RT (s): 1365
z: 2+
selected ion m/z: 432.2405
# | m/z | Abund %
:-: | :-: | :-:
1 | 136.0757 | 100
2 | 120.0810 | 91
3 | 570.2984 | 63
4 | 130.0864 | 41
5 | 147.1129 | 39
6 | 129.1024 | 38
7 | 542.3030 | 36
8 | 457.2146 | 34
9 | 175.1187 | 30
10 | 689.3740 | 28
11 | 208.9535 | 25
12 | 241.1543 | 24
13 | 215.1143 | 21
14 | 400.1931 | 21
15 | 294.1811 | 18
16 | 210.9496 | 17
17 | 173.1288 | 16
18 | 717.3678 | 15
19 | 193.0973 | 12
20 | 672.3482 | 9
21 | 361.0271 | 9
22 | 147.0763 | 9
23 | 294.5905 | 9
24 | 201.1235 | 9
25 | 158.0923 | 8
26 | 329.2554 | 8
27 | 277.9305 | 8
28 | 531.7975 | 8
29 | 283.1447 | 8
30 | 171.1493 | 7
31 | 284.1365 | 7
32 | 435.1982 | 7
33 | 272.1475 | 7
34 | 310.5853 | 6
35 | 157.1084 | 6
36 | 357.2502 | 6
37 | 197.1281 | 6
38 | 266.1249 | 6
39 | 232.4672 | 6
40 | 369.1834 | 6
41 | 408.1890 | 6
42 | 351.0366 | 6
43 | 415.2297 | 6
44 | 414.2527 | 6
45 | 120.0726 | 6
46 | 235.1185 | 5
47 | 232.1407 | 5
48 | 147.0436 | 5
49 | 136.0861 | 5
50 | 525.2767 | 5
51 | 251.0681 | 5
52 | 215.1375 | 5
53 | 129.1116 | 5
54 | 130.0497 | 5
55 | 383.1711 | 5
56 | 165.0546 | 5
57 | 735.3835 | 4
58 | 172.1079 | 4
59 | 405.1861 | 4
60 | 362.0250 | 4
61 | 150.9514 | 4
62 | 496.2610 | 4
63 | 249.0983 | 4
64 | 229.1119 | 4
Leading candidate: RQDGLFK
Probability: 85%
Other candidates: other (prob. 15%)
Modifications: none | Formula: C38H62N12O11 | Bond coverage: 4 of 6 | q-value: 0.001 | From protein: DNA-directed RNA polymerase subunit beta (rpoB, A0A918Q8A0) | Species: Echinicola pacifica | Order taken from the database: R1-D3
Peak labels:
120.0810  imm(F)
129.1024  y1-H2O
129.1116  a1
130.0864  y1-NH3
147.1129  y1
229.1119  b4(2+)
294.1811  y2
383.1711  b3-NH3
400.1931  b3
457.2146  b4
542.3030  a5
570.2984  b5
689.3740  a6
717.3678  b6

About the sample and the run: Protein cleavage by trypsin.